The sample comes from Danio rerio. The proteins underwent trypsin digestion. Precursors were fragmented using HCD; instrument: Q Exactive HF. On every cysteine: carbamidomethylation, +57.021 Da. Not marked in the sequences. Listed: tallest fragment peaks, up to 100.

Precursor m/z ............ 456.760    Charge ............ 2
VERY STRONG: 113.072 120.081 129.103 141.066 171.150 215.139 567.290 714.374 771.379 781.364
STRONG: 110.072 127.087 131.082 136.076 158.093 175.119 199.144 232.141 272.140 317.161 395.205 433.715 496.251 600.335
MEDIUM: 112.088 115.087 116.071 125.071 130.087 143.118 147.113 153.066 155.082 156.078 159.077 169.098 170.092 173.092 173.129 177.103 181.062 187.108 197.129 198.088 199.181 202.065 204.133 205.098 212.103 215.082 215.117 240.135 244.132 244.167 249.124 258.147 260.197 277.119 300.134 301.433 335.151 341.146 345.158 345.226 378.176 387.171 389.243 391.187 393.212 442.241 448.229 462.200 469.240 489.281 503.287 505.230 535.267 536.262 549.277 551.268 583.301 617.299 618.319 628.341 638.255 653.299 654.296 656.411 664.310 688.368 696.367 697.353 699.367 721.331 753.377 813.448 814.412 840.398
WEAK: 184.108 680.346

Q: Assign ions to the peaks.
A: {"y2 +KL": 260.197, "y3 +E": 389.243, "y4 +N": 503.287, "y5 +P": 600.335, "y6 +N": 714.374, "y7 +V": 813.448, "b2 +VV": 199.144, "y6-H2O": 696.367, "y6-NH3": 697.353, "b4-NH3": 393.212, "a2": 171.150}

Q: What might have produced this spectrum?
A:
- VVNPNEKL, probability 0.99

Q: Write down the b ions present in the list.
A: b2.